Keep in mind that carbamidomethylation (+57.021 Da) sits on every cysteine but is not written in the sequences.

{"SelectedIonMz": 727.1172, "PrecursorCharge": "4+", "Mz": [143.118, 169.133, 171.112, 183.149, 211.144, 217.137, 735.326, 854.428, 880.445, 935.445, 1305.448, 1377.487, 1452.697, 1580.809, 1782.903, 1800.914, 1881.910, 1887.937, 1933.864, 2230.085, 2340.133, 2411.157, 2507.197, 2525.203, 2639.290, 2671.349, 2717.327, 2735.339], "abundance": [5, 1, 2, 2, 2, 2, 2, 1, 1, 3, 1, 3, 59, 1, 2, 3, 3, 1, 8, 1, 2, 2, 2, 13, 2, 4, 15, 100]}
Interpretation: AVPLNASKQDGPM[Oxidation]PKPHSVSLNDTETR (90%)
Explained intensity: 65%; Backbone bonds with an ion: 8 of 26; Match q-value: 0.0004; Precursor neutral mass: 2904.440 Da; Stretches of unproven order: A1-V2, P3-L4, S7-D10, G11-M13, P14-V19, S20-L21, N22-R27
Ions assigned:
| m/z | ion |
|---|---|
| 735.326 | y6 |
| 935.445 | y8 |
| 1580.809 | y14 |
| 1881.910 | y17 |
| 2340.133 | y21 |
| 2411.157 | y22 |
| 2525.203 | y23 |
| 2735.339 | y25 |
| 171.112 | b2 |
| 2507.197 | y23-H2O |
| 2671.349 | y25-CH4SO |
| 2717.327 | y25-H2O |
| 143.118 | a2 |
| 183.149 | internal PL-CO |
| 211.144 | internal PL |

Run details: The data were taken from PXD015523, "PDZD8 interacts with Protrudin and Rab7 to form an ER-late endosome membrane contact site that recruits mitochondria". Biological source: Homo sapiens. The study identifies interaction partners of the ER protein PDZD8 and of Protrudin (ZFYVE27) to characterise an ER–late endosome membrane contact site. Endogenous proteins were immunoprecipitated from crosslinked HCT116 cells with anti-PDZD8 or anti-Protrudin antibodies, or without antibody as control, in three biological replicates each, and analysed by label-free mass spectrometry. Conditions of this sample: strain: HCT116; material: cells; treatment: DSP crosslinking; extract: immunoprecipitation, on-bead tryptic digest. The enzyme used for digestion was trypsin. The mass spectrometer used for acquisition was Q Exactive Plus. The peak lists were processed by MaxQuant, which moves fragments of known charge to their 1+ m/z.